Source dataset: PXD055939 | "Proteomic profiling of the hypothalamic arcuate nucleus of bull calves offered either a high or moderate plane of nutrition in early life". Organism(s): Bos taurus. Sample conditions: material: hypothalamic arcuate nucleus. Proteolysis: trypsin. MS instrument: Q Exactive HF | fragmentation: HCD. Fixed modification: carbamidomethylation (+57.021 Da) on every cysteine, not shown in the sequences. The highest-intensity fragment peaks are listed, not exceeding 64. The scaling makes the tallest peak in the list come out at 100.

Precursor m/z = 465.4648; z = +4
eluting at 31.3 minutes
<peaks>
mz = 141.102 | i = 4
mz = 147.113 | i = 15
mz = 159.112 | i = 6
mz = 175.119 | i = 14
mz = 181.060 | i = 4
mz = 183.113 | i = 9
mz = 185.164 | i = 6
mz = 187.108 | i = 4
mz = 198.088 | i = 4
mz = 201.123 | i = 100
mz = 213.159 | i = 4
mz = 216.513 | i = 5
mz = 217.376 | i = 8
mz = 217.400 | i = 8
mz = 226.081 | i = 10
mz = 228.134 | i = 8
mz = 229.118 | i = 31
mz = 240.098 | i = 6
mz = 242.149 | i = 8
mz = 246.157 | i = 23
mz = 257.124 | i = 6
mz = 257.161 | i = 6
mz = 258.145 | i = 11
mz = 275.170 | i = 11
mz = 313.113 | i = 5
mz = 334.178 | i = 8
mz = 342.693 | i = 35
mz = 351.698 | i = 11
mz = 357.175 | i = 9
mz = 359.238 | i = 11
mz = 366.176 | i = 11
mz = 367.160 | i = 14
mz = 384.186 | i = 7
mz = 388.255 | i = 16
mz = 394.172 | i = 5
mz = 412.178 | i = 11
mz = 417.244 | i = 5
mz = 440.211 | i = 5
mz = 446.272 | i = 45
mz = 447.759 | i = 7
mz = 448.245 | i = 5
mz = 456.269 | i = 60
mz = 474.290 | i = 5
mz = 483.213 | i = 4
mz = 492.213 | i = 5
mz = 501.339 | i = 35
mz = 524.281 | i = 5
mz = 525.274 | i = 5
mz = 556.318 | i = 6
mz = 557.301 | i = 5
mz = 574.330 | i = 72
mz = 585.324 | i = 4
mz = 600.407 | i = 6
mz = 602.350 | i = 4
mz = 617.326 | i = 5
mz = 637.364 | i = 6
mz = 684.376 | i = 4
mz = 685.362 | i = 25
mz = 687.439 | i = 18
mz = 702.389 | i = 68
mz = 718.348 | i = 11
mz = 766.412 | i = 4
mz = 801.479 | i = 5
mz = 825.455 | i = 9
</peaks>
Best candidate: EHSEREQSMQAELER
Conf.: 90%
Runners-up: none found
PTMs: none
Elemental formula: C73H119N25O30S
Share of listed intensity explained: 4%
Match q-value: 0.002
From protein: Scaffold attachment factor B (SAFB, A0AAF6DM79)
Residues: 682-696
Protein's organism: Bos taurus
Stretches of unproven order: E1-S8, M9-Q10, A11-E12, L13-E14
Fragment assignments:
175.119 → y1
417.244 → y3
483.213 → b8-H2O++
492.213 → b8++
617.326 → y5